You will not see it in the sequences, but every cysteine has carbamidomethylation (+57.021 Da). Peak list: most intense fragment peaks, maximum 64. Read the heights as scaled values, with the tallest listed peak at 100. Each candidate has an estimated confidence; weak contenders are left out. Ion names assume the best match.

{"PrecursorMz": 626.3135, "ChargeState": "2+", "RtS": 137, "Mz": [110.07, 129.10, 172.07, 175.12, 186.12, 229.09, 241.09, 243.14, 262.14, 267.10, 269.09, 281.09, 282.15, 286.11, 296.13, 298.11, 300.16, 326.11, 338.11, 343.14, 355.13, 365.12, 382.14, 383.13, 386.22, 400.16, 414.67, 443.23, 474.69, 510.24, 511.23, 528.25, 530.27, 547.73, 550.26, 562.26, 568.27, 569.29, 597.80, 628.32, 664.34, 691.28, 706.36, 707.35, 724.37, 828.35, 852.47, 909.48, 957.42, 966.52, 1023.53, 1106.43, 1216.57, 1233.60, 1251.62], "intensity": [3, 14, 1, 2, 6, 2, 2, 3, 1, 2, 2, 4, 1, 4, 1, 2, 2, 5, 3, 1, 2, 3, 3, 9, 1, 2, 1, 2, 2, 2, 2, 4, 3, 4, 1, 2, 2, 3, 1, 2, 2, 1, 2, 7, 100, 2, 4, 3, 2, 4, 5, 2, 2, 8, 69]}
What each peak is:
172.07	int(GN)
175.12	y1
186.12	int(GK)
229.09	b3
243.14	int(GGK)
269.09	b4-NH3
286.11	b4
300.16	int(GGGK)
326.11	b5-NH3
343.14	b5
382.14	b6-H2O
383.13	b6-NH3
386.22	y3
400.16	b6
443.23	y4
510.24	b7-H2O
511.23	b7-NH3
528.25	b7
530.27	y5
550.26	int(PPSGPN)
569.29	y12++
597.80	y13++
706.36	y7-H2O
707.35	y7-NH3
724.37	y7
852.47	y8
909.48	y9
966.52	y10
1023.53	y11
1251.62	prec
Potential peptides:
1. GGNGGGKPPSGPNR 0.99
PTMs: none
Theoretical neutral mass: 1250.6116 Da
Error: +0.7 ppm
Share of listed intensity explained: 78%
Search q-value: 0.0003
Neutral mass: 1250.612 Da

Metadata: Enzymatic digestion was performed using trypsin. The experiment used Orbitrap Fusion Lumos as its mass spectrometer.